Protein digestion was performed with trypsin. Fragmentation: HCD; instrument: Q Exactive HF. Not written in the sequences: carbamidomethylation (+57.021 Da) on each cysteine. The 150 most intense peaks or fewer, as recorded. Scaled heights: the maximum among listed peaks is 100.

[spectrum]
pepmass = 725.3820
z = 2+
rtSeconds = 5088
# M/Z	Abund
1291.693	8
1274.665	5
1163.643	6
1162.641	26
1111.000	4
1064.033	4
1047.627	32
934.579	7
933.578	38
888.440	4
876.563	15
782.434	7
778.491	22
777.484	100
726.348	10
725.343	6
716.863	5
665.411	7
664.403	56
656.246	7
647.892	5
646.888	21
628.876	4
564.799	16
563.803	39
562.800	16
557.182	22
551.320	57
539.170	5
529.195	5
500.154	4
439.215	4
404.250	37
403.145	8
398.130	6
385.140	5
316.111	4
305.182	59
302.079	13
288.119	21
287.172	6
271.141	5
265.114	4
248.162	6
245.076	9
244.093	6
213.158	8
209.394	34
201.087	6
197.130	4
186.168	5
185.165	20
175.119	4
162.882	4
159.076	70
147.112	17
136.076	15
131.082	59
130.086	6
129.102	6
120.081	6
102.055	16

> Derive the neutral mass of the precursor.
The neutral mass is 1448.749 Da, from (m/z − 1.00728) × 2.

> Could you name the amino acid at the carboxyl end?
The residue is lysine (K).

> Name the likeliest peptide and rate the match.
SAEDNGVILFVGTK [confident]

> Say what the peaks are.
147.112 [y(1)]; 248.162 [y(2)]; 305.182 [y(3)]; 404.250 [y(4)]; 551.320 [y(5)]; 664.403 [y(6)]; 777.484 [y(7)]; 876.563 [y(8)]; 933.578 [y(9)]; 1047.627 [y(10)]; 1162.641 [y(11)]; 1291.693 [y(12)]; 159.076 [b(2)]; 288.119 [b(3)]; 403.145 [b(4)]; 129.102 [y(1)-H2O]; 130.086 [y(1)-NH3]; 287.172 [y(3)-H2O]; 1274.665 [y(12)-NH3]; 385.140 [b(4)-H2O]; 557.182 [b(6)-NH3]; 656.246 [b(7)-NH3]; 131.082 [a(2)]; 716.863 [prec-NH3++]; 185.165 [int. VI-CO]; 201.087 [int. AE]; 213.158 [int. VI]; 245.076 [int. ED]; 271.141 [int. NGV]; 102.055 [imm. E]; 120.081 [imm. F]; 186.168 [int. VI-CO isotope]; 665.411 [y(6) isotope]; 778.491 [y(7) isotope]; 934.579 [y(9) isotope]; 1163.643 [y(11) isotope]

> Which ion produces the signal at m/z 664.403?
The peak at m/z 664.403 comes from y(6), that is, the last 6 residues (LFVGTK), charge 1+.

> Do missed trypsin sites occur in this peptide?
Missed cleavages: none.

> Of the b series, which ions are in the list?
b2, b3 and b4.

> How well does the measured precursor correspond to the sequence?
The computed m/z is 725.3828; the error is therefore -1.1 ppm.